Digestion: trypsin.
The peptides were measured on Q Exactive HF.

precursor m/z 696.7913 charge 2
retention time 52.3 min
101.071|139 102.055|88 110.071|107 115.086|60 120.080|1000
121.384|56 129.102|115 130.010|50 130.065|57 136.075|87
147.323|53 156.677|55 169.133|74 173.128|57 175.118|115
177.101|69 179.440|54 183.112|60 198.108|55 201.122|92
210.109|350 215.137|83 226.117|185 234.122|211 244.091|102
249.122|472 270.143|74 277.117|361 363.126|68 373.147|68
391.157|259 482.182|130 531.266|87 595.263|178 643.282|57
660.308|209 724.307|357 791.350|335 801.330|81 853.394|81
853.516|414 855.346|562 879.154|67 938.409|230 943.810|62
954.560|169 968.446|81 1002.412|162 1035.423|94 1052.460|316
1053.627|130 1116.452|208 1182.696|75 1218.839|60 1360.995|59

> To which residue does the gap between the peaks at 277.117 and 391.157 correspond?
A residue mass of 114.043, that of asparagine (N), matches the observed gap of 114.040.

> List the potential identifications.
FENFMELM[Oxidation]C[Carbamidomethyl]R
Reliability: 99%

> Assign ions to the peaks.
102.06 immonium E
120.08 immonium F
175.12 y1
244.09 internal EN
249.12 a2
277.12 b2
373.15 b3-H2O
391.16 b3
482.18 y3
531.27 y4-CH4SO
595.26 y4
660.31 y5-CH4SO
724.31 y5
791.35 y6-CH4SO
855.35 y6
938.41 y7-CH4SO
1002.41 y7
1052.46 y8-CH4SO
1116.45 y8

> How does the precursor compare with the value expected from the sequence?
Since the calculated m/z is 696.7909, the error works out to +0.6 ppm.